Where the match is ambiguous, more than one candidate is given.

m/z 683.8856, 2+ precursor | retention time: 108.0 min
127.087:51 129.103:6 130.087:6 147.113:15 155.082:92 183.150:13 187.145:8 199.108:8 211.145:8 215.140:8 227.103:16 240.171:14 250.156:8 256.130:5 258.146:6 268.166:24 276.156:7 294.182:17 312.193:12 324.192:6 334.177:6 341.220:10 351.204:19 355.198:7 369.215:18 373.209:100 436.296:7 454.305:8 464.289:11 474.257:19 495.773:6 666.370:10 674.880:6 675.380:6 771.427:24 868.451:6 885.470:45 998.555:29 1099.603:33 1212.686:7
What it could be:
- GPLTLNSPLTPEK | secure, 99%
Mods: none
Formula: C61H103N15O20
Theoretical neutral mass: 1365.7504 Da
Error: +4.6 ppm
Matched intensity: 93%
From protein: Aldehyde oxidase (AOX1, Q06278)
Protein's organism: Homo sapiens
Neutral mass: 1365.757 Da
Fragment ions:
ion	m/z
a_2	127.087
y_1-H2O	129.103
y_1-NH3	130.087
y_1	147.113
b_2	155.082
internal PL-CO	183.150
internal LT-CO	187.145
internal TP	199.108
internal PL	211.145
internal LT	215.140
internal PE	227.103
a_3	240.171
b_3-H2O	250.156
y_2-H2O	258.146
b_3	268.166
y_2	276.156
internal PLT-H2O	294.182
internal PLT	312.193
a_4	341.220
b_4-H2O	351.204
y_3-H2O	355.198
b_4	369.215
y_3	373.209
b_5-H2O	464.289
y_4	474.257
prec-H2O^2+	674.880
prec-H2O^2+ isotope	675.380
y_7	771.427
y_8-NH3	868.451
y_8	885.470
y_9	998.555
y_10	1099.603
y_11	1212.686

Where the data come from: Species of origin: Homo sapiens. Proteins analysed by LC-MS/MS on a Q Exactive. Recorded for this sample: method: Q Exactive, LC-MS/MS. Fragmentation was carried out by HCD.